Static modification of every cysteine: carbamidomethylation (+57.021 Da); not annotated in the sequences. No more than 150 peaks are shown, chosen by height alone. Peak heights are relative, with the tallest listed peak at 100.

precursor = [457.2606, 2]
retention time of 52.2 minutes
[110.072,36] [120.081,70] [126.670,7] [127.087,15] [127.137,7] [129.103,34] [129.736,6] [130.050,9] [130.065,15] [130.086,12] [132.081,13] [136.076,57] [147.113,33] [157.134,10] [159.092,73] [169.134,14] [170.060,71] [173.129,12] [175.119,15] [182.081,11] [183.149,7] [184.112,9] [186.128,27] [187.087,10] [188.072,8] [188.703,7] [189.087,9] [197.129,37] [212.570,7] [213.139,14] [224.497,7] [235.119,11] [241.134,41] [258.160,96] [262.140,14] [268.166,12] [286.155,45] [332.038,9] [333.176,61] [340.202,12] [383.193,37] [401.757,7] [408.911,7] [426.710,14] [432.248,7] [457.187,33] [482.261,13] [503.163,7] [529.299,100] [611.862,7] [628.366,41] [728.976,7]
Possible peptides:
1. WVVPVADK - 99%
Modified residues: none; Error: -0.3 ppm; Share of listed intensity explained: 45%; Observed mass: 912.507 Da; Specificity: one end was not made by the enzyme
Interpreted peaks: 529.299: y5, 258.160: a2, 159.092: immonium W, 333.176: y3, 286.155: b2, 628.366: y6, 383.193: internal PVAD, 129.103: y1-H2O, 147.113: y1, 262.140: y2, 268.166: internal PVA, 130.086: y1-NH3, 432.248: y4

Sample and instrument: Source organism: Homo sapiens. Label-free quantitative proteomics of microvessels isolated from human brain samples to measure drug-metabolizing enzymes, transporters and other proteins for use in physiologically based pharmacokinetic models. The samples are individual donor brains. Sample details: material: brain microvessels; extract: tryptic peptides (FASP). The digestion used trypsin. The instrument was Q Exactive HF, and the fragmentation method was HCD.